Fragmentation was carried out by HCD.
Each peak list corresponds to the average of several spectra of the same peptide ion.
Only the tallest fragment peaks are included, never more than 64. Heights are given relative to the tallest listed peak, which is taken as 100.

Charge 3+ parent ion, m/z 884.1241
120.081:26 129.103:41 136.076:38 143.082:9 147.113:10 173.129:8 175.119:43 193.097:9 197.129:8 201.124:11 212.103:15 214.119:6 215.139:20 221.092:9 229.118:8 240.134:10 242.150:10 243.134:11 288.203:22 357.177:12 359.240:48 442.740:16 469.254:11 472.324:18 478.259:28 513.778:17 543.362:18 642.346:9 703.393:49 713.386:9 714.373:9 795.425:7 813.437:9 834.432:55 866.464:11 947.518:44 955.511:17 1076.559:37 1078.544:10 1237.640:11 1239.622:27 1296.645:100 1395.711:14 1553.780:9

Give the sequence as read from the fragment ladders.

With a charge of 3+, the precursor at m/z 884.1241 amounts to 2649.350 Da as a neutral molecule.

y ladder from the C-terminus, baseline water + proton = 19.018:
y1 175.119: +156.101 = R
y2 288.203: +113.084 = L/I
y3 359.240: +71.037 = A
y4 472.324: +113.084 = L/I
y5 543.362: +71.038 = A
y(n) 703.393: +160.031 = possibly C + G
y(n) 834.432: +131.039 = M
y(n) 947.518: +113.086 = L/I
y(n) 1076.559: +129.041 = E
y(n) 1239.622: +163.063 = Y
y(n) 1296.645: +57.023 = G
y(n) 1395.711: +99.066 = V
y(n) 1553.780: +158.069 = possibly A + S, or G + T
Interval from the last y ion to the full peptide (MH+): 1096.58 = a gap, not read here

Reading from the N-terminal end, the b series starts at a proton (1.007):
b2 243.134: +242.127 = possibly E + L/I, or K + N
b(n) 714.373: +471.239 = a gap, not read here
b(n) 813.437: +99.064 = V
b(n) 955.511: +142.074 = tentatively A + A

b 955.511 plus y 1553.780 differs from the neutral mass plus two protons by 142.07 = tentatively A + A

What the steps support is <242.127><471.239>V<142.074><142.07><158.069>VGYELM<160.031>ALALR; they leave the rest open. Any L could be I.

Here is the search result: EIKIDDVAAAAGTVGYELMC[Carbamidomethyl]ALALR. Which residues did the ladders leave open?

EI accounts for the 242.127 gap (calc. 242.127).
KIDD accounts for the 471.239 gap (calc. 471.233).
AA accounts for the 142.074 gap (calc. 142.074).
AA accounts for the 142.07 gap (calc. 142.074).
GT accounts for the 158.069 gap (calc. 158.069).
C[Carbamidomethyl] accounts for the 160.031 gap (calc. 160.031).
Its calculated mass is 2649.351 Da, and the precursor gives 2649.350.

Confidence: almost certain
Peak annotations:
136.08  imm(Y)
143.08  AA internal
173.13  TV-CO internal
175.12  y1
193.10  GY-CO internal
201.12  TV internal
214.12  AAA internal
215.14  a2
221.09  GY internal
229.12  ID internal
242.15  VAA internal
243.13  b2
288.20  y2
357.18  DVAA internal
359.24  y3
442.74  b8++
469.25  b9-H2O++
472.32  y4
478.26  b9++
513.78  b10++
543.36  y5
703.39  y6
714.37  b6
795.43  b7-H2O
813.44  b7
834.43  y7
866.46  b8-H2O
947.52  y8
955.51  b9
1076.56  y9
1237.64  b13-H2O
1239.62  y10
1296.65  y11
1395.71  y12
1553.78  y14